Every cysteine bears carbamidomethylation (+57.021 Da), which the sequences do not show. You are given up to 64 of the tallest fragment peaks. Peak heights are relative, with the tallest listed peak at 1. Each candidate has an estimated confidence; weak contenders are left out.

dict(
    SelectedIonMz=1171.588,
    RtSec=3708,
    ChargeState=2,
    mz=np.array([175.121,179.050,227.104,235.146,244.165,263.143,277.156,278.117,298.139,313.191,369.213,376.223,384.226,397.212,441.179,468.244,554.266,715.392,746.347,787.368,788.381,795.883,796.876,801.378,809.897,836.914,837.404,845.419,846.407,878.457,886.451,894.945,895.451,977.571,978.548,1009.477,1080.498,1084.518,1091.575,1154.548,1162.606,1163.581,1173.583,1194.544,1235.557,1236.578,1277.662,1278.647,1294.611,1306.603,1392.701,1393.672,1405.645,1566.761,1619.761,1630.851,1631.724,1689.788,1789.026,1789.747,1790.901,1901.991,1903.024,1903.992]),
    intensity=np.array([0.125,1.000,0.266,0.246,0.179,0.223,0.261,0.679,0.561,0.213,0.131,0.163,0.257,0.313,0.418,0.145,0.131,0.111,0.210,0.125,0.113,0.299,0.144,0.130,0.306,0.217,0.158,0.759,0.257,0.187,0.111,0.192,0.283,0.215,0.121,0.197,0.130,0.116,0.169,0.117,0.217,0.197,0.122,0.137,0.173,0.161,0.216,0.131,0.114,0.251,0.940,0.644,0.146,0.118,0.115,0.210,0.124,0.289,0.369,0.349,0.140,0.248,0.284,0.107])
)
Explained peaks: {"y1": 179.050, "y2": 278.117, "y3": 441.179, "y4": 554.266, "y14++": 801.378, "b3": 313.191, "b4": 384.226, "b9": 977.571, "b12": 1277.662, "b13": 1392.701, "b15++": 809.897, "b16++": 845.419, "b17++": 894.945, "b18": 1901.991, "b16-NH3++": 836.914, "b17-NH3++": 886.451, "internal-PEA": 298.139, "internal-VIY": 376.223, "internal-PEAV": 397.212, "b17++ 13C": 895.451}
Interpretation: VVNAPIFHVNADDPEAVIYVC (confident)
Modifications: only the fixed ones
Molecular formula: C106H160N26O32S
Calculated mass: 2341.1413 Da
Share of listed intensity explained: 47%
Order not fixed by the main ion series: V1-N3, P5-F7, H8-V9, N10-D12, P14-E15

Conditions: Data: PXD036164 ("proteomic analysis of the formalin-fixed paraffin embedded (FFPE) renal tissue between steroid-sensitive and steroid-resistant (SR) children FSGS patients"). Organism(s): Homo sapiens. Conditions of this sample: material: kidney biopsy, formalin-fixed paraffin-embedded; clinical group: focal segmental glomerulosclerosis (children). For digestion, trypsin was used. Mass spectrometer: Q Exactive HF. Fragmentation method: HCD.